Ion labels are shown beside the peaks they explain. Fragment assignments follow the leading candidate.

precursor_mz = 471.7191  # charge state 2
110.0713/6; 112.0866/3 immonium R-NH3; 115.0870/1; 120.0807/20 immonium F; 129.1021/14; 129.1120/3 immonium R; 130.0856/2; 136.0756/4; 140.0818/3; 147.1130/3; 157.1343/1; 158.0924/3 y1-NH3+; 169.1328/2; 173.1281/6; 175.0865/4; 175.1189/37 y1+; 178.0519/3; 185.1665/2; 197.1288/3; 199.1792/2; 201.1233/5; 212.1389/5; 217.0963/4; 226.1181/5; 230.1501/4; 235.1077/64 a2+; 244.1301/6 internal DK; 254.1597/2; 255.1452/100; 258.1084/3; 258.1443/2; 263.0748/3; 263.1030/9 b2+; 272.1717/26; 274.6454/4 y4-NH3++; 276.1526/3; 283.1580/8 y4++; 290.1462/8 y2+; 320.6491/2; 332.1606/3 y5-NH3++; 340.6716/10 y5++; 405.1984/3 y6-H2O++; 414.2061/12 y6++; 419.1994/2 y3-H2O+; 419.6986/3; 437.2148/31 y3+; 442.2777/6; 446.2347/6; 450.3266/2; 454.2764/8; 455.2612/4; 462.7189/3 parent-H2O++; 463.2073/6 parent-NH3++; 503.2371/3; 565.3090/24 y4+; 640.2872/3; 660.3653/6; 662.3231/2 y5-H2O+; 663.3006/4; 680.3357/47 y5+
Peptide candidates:
1. DFDKFDR (prob. 98%)
Observed mass: 941.424 Da; Order taken from the database: none

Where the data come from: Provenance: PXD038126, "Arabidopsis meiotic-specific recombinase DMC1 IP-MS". The sample analysed here came from Arabidopsis thaliana. The sample: treatment: anti-FLAG immunoprecipitation. The peptides come from proteins digested with trypsin. Spectra from Orbitrap Fusion Lumos, fragmentation method HCD.